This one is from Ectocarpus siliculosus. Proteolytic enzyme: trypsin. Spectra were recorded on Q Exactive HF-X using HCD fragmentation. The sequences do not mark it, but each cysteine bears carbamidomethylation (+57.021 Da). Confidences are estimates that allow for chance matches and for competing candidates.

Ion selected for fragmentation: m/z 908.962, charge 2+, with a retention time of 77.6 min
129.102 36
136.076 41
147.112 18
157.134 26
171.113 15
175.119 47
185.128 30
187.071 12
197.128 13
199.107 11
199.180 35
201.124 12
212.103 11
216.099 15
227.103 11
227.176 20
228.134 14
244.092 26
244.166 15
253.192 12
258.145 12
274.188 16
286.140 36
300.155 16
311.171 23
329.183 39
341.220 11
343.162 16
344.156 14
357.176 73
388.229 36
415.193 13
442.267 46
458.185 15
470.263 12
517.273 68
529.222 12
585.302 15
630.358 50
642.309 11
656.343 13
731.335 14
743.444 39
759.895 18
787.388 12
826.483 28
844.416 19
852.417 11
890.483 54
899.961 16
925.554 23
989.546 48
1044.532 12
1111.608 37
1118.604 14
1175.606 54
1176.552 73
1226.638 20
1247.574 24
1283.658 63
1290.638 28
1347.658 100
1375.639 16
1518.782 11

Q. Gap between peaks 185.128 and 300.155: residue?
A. The gap comes to 115.027. The residue that fits is aspartate (D), residue mass 115.027.

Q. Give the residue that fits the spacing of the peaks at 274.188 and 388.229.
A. The interval measures 114.041 and matches asparagine (N), residue mass 114.043.

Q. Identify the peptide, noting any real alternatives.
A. IADGLGDGEVM[+15.9949]LLENVR
Certainty: very strong

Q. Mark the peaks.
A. [(157.134, "a2"), (171.113, "int(GL)"), (175.119, "y1"), (185.128, "b2"), (187.071, "int(AD)"), (199.180, "int(LL-CO)"), (216.099, "int(EN-CO)"), (227.176, "int(LL)"), (228.134, "int(GLG)"), (244.092, "int(EN)"), (274.188, "y2"), (286.140, "int(DGL)"), (300.155, "b3"), (329.183, "a4"), (343.162, "int(ENV)"), (357.176, "b4"), (388.229, "y3"), (442.267, "a5"), (470.263, "b5"), (517.273, "y4"), (630.358, "y5"), (642.309, "b7"), (743.444, "y6"), (826.483, "y7-CH4SO"), (852.417, "y16²⁺"), (890.483, "y7"), (899.961, "prec-H2O²⁺"), (989.546, "y8"), (1111.608, "y10-CH4SO"), (1175.606, "y10"), (1226.638, "y11-CH4SO"), (1283.658, "y12-CH4SO"), (1290.638, "y11"), (1347.658, "y12")]

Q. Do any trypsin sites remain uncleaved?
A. There are none.